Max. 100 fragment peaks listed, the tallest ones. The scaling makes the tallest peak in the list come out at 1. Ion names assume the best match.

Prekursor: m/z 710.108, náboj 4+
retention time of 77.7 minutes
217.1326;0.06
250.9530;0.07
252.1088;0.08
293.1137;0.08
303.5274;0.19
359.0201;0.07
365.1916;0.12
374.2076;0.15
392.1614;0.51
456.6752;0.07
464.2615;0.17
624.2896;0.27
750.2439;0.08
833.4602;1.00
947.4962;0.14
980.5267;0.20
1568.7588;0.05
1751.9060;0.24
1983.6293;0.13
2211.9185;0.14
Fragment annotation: y7 = 833.4602, y8 +F = 980.5267, b2 +HN = 252.1088, b3 +L = 365.1916, b4 +V = 464.2615, b5 +C(+57.02) = 624.2896, y14-H2O = 1751.9060, YE internal = 293.1137
Top hit: HNLVC(+57.02)ISDEVYEWLVFPPNQHIK [high, 90%]
Modifications: carbamidomethylation on C5
Chemical formula: C131H193N33O36S
Theoretical neutral mass: 2836.4007 Da
Share of listed intensity explained: 56%
Measured neutral mass: 2836.403 Da

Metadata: The sample was obtained from Schistosoma mansoni. Conditions of this sample: material: esophageal fragment; time: adult, 45 days after mouse infection. enzyme=trypsin.